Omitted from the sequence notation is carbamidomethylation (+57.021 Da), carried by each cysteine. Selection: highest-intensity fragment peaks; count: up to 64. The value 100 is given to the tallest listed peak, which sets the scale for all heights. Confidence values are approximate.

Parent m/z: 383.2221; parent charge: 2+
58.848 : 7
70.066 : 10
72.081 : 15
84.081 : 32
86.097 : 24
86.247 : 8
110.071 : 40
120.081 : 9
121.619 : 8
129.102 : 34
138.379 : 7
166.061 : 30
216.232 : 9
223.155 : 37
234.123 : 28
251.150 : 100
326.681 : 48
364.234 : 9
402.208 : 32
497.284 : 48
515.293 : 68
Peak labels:
* 251.150 = b2
* 515.293 = y5
* 497.284 = y5-H2O
* 326.681 = y6^2
* 110.071 = H immonium
* 223.155 = a2
* 86.097 = L/I immonium
* 70.066 = P immonium
Best hit: IHTAPAR
ID confidence: very likely
Molecular formula: C33H56N12O9; Theoretical neutral mass: 764.4293 Da; Intensity explained: 62%; Bonds covered: 2 of 6; From protein: Phosphatidylserine decarboxylase proenzyme, mitochondrial (PISD, Q9UG56); Protein positions: 53-59; Organism: Homo sapiens; Precursor neutral mass: 764.430 Da; Order not fixed by the main ion series: T3-R7

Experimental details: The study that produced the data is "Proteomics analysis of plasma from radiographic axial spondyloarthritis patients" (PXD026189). The sample originates from Homo sapiens. Conditions of this sample: material: depleted plasma; time: baseline; treatment: none (pre-treatment); clinical group: axial spondyloarthritis, non-responder. Digestion: trypsin. The instrument used was Q Exactive HF.